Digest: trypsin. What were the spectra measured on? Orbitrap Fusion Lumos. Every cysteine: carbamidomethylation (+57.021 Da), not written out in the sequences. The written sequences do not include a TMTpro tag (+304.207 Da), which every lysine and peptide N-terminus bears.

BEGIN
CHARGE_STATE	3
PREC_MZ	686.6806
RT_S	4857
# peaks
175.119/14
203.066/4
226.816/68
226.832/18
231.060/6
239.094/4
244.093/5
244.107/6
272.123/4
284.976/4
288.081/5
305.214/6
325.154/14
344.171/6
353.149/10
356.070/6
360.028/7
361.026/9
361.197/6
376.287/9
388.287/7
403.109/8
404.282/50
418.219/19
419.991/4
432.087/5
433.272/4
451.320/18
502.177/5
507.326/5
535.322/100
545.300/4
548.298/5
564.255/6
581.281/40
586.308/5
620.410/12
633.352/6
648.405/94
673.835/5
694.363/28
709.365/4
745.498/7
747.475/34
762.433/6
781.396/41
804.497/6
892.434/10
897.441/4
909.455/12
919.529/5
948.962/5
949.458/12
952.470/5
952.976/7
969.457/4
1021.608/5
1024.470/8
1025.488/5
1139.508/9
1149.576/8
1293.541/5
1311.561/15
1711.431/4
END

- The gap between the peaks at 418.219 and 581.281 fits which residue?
  Observed difference: 163.062. Matching residue: tyrosine (Y). Residue mass: 163.063.

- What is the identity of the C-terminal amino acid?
  R = arginine.

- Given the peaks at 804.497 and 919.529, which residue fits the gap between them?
  The gap comes to 115.032. The residue that fits is aspartate (D), residue mass 115.027.

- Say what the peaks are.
  175.119	y1
203.066	internal DD-CO
231.060	internal DD
244.093	internal DQ
244.107	internal GW
272.123	internal VGD
288.081	internal GDD
305.214	tag ion
344.171	y2-NH3
361.197	y2
376.287	a1
403.109	internal GDDD
404.282	b1
418.219	y3
507.326	a2
535.322	b2
564.255	y4-NH3
581.281	y4
620.410	a3
648.405	b3
694.363	y5
747.475	b4
781.396	y6
804.497	b5
892.434	y7-NH3
909.455	y7
919.529	b6
1139.508	y9
1149.576	b8
1293.541	y11-H2O
1311.561	y11

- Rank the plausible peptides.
  VMIVGDDDQSIYGWR
Confidence: near certain

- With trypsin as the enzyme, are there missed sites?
  Missed sites: 0.

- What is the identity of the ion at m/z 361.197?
  Assignment for m/z 361.197: y2, i.e. the last 2 residues (WR), charge 1+.

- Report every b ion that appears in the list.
  b1, b2, b3, b4, b5, b6 and b8.

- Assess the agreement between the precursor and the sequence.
  A theoretical m/z of 686.6810 puts the error at -0.6 ppm.